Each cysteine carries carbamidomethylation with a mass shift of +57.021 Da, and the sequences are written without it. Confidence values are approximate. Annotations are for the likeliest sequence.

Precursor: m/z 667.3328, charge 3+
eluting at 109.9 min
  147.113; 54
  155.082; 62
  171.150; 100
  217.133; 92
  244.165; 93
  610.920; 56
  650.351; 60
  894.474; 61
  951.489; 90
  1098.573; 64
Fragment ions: {"147.113": "y1 +K", "244.165": "y2 +P", "650.351": "y6", "894.474": "y8 +PF", "951.489": "y9 +G", "1098.573": "y10 +F", "171.150": "a2", "155.082": "internal-GP"}
Proposed peptide: VVDGEASLMFGPFATFSPK (fairly confident, 90%)
Chemical formula: C93H138N20O27S
Theoretical neutral mass: 1998.9761 Da
Matched intensity: 80%
Cleavages seen: 6 of 18
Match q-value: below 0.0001
Protein match: Probable malate:quinone oxidoreductase (mqo, A0A4Y4B1B1)
Position in protein: 304-322
Precursor neutral mass: 1998.977 Da

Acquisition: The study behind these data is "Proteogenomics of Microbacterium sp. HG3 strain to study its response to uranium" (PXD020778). The sample was taken from Microbacterium sp. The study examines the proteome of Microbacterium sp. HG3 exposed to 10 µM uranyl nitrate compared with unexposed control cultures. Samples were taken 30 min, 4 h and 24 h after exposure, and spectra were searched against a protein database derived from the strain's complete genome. Recorded for this sample: strain: HG3. Protein cleavage by trypsin. Data were collected on Q Exactive HF.